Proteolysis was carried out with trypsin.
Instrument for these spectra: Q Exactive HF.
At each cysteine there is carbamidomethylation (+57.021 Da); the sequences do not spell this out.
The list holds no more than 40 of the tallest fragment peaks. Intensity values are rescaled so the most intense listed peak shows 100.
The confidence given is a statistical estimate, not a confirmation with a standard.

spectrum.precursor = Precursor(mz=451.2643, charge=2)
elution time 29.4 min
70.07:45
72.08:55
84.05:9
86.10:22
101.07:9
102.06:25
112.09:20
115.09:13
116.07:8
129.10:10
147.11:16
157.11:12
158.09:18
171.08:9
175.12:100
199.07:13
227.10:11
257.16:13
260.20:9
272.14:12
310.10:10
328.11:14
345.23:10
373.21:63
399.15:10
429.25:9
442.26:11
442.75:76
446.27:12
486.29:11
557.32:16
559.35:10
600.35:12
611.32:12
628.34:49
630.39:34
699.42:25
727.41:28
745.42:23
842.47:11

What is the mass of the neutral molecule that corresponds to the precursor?
Neutral mass: 900.514 Da; formula: (m/z − 1.00728) × 2.

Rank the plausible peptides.
RDAITAVR (confidence 0.99)

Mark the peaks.
Imm-V = 72.08; Imm-L/I = 86.10; Imm-R-NH3 = 112.09; y1-H2O = 157.11; y1-NH3 = 158.09; y1 = 175.12; y2-NH3 = 257.16; b2 = 272.14; y3 = 345.23; y7(2+) = 373.21; y4-NH3 = 429.25; precursor-H2O(2+) = 442.26; precursor-NH3(2+) = 442.75; y4 = 446.27; y5 = 559.35; a6 = 600.35; b6-NH3 = 611.32; b6 = 628.34; y6 = 630.39; a7 = 699.42; b7 = 727.41; y7 = 745.42